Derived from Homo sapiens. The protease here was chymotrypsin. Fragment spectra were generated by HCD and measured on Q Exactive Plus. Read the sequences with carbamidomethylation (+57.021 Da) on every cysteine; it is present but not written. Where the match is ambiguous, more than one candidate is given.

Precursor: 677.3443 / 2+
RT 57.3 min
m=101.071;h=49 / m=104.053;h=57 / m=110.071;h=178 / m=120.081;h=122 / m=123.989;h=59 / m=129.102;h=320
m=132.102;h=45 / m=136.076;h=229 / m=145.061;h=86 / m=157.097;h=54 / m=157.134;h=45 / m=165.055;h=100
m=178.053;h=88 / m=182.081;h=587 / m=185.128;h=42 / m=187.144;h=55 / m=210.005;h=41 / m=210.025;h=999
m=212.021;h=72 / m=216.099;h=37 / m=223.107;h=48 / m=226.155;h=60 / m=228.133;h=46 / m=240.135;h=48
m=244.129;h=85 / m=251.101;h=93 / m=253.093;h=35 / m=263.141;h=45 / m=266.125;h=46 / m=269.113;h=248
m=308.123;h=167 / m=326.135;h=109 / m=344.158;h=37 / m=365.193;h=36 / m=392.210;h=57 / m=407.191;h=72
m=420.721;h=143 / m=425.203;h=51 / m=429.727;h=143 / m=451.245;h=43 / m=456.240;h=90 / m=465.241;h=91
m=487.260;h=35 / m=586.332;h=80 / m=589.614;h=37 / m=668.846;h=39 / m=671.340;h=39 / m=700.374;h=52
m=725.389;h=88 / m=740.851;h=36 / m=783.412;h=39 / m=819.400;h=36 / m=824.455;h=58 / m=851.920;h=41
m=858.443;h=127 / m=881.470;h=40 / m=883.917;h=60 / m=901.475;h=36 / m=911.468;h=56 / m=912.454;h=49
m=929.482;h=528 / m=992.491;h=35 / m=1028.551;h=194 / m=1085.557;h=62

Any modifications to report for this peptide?
No, none to report.

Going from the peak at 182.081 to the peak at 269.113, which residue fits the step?
The step is 87.032; serine (S) has residue mass 87.032 and matches it.

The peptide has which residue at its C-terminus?
Y, tyrosine.

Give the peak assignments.
mz,ion
182.081,y1
269.113,y2
326.135,y3
425.203,y4
487.260,b5
586.332,b6
700.374,b7
858.443,b9
429.727,b9++
929.482,b10
465.241,b10++
1028.551,b11
1085.557,b12
251.101,y2-H2O
308.123,y3-H2O
407.191,y4-H2O
783.412,b8-H2O
392.210,b8-H2O++
420.721,b9-H2O++
911.468,b10-H2O
912.454,b10-NH3
456.240,b10-H2O++
129.102,internal-GV-CO
145.061,internal-GS
157.097,internal-GV
216.099,internal-NT
226.155,internal-PK
228.133,internal-GAV
244.129,internal-VGS
344.158,internal-NTGA
120.081,imm(F)
136.076,imm(Y)

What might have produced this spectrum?
FGPKGVNTGAVGSY, high

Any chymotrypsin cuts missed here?
1 left uncut: after F1.

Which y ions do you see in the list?
y1, y2, y3 and y4.

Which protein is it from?
Cysteine-rich protein 2 (CRIP2, P52943), residues 183 to 196.

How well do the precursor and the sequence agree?
That is an error of +1.2 ppm, since the calculated m/z is 677.3435.